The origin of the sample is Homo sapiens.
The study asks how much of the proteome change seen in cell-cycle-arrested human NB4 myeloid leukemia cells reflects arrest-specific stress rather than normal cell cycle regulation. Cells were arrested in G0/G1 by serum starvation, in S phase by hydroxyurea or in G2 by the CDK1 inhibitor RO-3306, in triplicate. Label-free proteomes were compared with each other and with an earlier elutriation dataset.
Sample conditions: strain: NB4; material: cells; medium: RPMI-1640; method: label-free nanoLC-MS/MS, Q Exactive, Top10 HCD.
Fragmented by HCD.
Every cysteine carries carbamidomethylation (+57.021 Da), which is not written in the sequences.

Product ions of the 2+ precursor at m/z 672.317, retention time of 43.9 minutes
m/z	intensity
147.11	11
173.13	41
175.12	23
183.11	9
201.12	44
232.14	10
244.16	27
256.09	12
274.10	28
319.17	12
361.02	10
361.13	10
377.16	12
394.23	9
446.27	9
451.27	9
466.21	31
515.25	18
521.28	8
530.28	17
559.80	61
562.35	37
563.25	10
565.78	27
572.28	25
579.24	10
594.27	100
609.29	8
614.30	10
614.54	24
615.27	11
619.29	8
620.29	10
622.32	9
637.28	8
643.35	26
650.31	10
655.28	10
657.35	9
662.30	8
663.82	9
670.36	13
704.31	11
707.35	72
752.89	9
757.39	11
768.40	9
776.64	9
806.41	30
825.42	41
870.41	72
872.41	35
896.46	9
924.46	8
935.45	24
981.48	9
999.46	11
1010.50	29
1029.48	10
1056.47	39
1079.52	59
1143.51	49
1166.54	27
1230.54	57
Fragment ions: 175.12 -> y1+, 232.14 -> y2+, 319.17 -> y3+, 466.21 -> y4+, 594.27 -> y5+, 707.35 -> y6+, 870.41 -> y7+, 999.46 -> y8+, 1056.47 -> y9+, 1143.51 -> y10+, 1230.54 -> y11+, 201.12 -> b2+, 637.28 -> b6+, 643.35 -> y6-CH4SO+, 806.41 -> y7-CH4SO+, 935.45 -> y8-CH4SO+, 563.25 -> y10-H2O++, 1166.54 -> y11-CH4SO+, 183.11 -> b2-H2O+, 173.13 -> a2+, 609.29 -> a6+, 256.09 -> internal SGE-H2O, 274.10 -> internal SGE, 361.13 -> internal SSGE
Suggested sequence: ISSGEYIQM(+15.99)SGR - 0.99
Elemental formula: C55H90N16O21S; Monoisotopic mass: 1342.6187 Da; Bond coverage: 11 of 11; Measured neutral mass: 1342.619 Da